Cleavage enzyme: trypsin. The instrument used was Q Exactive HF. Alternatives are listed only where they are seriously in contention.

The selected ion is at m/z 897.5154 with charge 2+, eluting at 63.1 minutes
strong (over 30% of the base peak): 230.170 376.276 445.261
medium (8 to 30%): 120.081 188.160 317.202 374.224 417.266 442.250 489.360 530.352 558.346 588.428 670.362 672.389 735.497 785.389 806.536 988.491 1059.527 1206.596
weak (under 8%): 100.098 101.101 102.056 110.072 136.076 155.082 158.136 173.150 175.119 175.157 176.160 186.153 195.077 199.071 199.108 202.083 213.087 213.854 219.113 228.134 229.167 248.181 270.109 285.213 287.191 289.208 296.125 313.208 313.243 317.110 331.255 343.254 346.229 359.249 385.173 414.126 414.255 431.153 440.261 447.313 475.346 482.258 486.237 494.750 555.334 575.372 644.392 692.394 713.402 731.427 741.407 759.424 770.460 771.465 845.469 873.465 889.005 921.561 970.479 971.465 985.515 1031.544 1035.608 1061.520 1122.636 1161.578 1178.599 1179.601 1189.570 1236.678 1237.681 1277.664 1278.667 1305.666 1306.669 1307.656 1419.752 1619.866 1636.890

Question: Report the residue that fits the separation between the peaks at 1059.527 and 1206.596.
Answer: They sit 147.069 apart, and that matches phenylalanine (F) (residue mass 147.068).

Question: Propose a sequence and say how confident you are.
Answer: [TMT6plex]-SGALNSNDAFVLK[TMT6plex], probability 99%

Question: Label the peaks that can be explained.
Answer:
| m/z | ion |
|---|---|
| 120.081 | imm. F |
| 202.083 | int(NS) |
| 219.113 | int(AF) |
| 228.134 | int(LN) |
| 230.170 | cleaved tag |
| 289.208 | a1 |
| 317.110 | int(SND) |
| 317.202 | b1 |
| 346.229 | a2 |
| 359.249 | y1-NH3 |
| 374.224 | b2 |
| 376.276 | y1 |
| 417.266 | a3 |
| 431.153 | int(NSND) |
| 445.261 | b3 |
| 489.360 | y2 |
| 530.352 | a4 |
| 558.346 | b4 |
| 588.428 | y3 |
| 644.392 | a5 |
| 672.389 | b5 |
| 731.427 | a6 |
| 735.497 | y4 |
| 741.407 | b6-H2O |
| 759.424 | b6 |
| 806.536 | y5 |
| 845.469 | a7 |
| 873.465 | b7 |
| 889.005 | parent-NH3++ |
| 921.561 | y6 |
| 970.479 | b8-H2O |
| 971.465 | b8-NH3 |
| 988.491 | b8 |
| 1035.608 | y7 |
| 1059.527 | b9 |
| 1122.636 | y8 |
| 1178.599 | a10 |
| 1179.601 | a10 isotope |
| 1189.570 | b10-NH3 |
| 1206.596 | b10 |
| 1236.678 | y9 |
| 1277.664 | a11 |
| 1278.667 | a11 isotope |
| 1305.666 | b11 |
| 1306.669 | b11 isotope |

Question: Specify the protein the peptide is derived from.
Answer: Gelsolin (Gsn, P13020), residues 583 to 595.

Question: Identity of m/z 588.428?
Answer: m/z 588.428 corresponds to y3, i.e. the last 3 residues (VLK), charge 1+.